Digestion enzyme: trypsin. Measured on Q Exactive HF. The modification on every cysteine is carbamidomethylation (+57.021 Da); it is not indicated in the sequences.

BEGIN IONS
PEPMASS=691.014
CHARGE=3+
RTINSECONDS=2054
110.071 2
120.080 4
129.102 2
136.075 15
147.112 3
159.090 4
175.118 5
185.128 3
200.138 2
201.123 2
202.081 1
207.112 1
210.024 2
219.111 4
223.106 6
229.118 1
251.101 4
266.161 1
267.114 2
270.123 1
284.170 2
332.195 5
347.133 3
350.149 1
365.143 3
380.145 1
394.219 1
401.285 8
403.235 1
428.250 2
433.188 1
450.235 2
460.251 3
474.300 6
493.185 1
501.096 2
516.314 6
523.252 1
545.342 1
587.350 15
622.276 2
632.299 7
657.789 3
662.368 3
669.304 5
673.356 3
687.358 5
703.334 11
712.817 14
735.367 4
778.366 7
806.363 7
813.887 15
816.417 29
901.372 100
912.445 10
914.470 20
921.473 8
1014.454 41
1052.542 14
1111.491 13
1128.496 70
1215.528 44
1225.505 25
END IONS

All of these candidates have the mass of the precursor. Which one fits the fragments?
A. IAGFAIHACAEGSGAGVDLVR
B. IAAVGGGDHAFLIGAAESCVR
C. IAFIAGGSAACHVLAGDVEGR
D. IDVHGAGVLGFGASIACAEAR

The answer is IAFIAGGSAACHVLAGDVEGR, option C.

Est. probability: 99%
Fragment matches:
y8 816.417
y17²⁺ 813.887
y10 1052.542
y7 703.334
y6 632.299
y16²⁺ 778.366
b5 516.314
y1 175.118
b3 332.195
F immonium 120.080
y4 460.251
b2 185.128
H immonium 110.071